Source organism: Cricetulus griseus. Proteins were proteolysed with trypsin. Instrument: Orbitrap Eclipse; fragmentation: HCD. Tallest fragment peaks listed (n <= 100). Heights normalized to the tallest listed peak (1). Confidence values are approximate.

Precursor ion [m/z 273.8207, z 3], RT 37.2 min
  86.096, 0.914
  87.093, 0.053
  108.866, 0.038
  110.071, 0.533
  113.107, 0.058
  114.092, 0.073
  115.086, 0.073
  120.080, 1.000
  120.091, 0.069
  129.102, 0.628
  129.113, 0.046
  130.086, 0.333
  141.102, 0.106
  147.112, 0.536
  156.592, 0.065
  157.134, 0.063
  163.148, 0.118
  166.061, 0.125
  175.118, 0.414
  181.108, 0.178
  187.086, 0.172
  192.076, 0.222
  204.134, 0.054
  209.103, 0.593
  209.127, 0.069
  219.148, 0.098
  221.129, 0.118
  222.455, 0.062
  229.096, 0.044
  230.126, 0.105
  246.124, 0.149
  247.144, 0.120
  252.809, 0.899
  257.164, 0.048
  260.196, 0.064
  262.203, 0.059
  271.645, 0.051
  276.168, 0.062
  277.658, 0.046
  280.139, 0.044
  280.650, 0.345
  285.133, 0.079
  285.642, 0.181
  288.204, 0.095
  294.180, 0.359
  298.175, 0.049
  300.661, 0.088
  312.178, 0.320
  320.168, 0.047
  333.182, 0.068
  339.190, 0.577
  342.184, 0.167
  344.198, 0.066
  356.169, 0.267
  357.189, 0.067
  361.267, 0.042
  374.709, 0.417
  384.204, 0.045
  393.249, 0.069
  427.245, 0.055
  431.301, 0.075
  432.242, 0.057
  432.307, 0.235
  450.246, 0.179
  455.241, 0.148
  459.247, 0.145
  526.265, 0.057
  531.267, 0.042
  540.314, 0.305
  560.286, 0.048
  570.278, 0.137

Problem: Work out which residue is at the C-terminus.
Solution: K = lysine.

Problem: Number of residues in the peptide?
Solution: Length: 7 residues.

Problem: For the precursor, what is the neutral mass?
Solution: Computed: 818.440 Da. Method: (m/z − 1.00728) × 3.

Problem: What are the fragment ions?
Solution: y1 = 147.112; y2 = 294.180; y3 = 393.249; y4 = 540.314; y5(2+) = 339.190; y6(2+) = 374.709; b3 = 280.139; y1-18 = 129.102; y1-17 = 130.086; y2-18 = 276.168; a2 = 115.086; int(AHF) = 356.169; int(HFV) = 384.204; int(AHFV) = 455.241; int(HFVF) = 531.267; imm H = 110.071; imm F = 120.080

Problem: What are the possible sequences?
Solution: AAHFVFK
Match probability: 99%

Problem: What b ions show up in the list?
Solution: b3.

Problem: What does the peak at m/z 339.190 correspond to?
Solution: m/z 339.190: y5(2+), the last 5 residues (HFVFK), charge 2+.